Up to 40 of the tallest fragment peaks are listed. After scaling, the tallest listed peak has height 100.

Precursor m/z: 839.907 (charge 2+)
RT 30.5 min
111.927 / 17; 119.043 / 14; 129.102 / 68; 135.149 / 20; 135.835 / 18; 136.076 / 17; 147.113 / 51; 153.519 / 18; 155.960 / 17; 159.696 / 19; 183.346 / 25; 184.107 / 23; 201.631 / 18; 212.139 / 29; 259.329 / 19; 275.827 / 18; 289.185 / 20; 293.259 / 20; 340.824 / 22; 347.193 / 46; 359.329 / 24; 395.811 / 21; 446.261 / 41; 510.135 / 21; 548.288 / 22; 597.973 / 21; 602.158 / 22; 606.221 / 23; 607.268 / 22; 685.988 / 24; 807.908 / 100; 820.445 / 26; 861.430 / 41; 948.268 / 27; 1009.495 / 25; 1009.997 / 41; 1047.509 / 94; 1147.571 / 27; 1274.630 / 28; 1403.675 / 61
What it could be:
* KM(+15.99)EGAVWTNAEVAEK (high, 99%)
Formula: C72H115N19O25S
Calculated monoisotopic mass: 1677.8032 Da
Intensity explained: 41%
Backbone bonds with an ion: 6 of 14
Observed mass: 1677.799 Da
Peaks accounted for:
129.102,y(1)-H2O+
147.113,y(1)+
212.139,b(2)-CH4SO+
347.193,y(3)+
446.261,y(4)+
807.908,precursor-CH4SO++
861.430,y(8)+
1047.509,y(9)+
1274.630,y(12)+

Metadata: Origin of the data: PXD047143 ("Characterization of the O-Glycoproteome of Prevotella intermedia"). Organism: Prevotella intermedia ATCC 25611 = DSM 20706. The sample: strain: ATCC 25611. The protease here was trypsin. What were the spectra measured on? Orbitrap Fusion Lumos.